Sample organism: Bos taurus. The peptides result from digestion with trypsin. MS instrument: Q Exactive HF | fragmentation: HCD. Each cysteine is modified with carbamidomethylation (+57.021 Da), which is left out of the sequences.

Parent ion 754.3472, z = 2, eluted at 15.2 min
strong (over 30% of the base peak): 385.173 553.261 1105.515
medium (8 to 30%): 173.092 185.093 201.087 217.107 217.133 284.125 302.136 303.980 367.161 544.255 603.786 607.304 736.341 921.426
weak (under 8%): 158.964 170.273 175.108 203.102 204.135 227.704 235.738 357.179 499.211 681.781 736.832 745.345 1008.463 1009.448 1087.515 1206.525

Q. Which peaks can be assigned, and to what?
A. 173.092 [a2] | 175.108 [internal-TT-CO] | 185.093 [internal-PS] | 201.087 [b2] | 203.102 [internal-TT] | 204.135 [y2] | 284.125 [b3-H2O] | 302.136 [b3] | 385.173 [b4-H2O] | 544.255 [y12-H2O++] | 553.261 [y12++] | 603.786 [y13++] | 607.304 [y7] | 736.341 [y8] | 745.345 [precursor-H2O++] | 921.426 [y10] | 1008.463 [y11] | 1087.515 [y12-H2O] | 1105.515 [y12]

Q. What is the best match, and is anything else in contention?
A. AETTPSGQEGTSSAGK
Estimated confidence: firm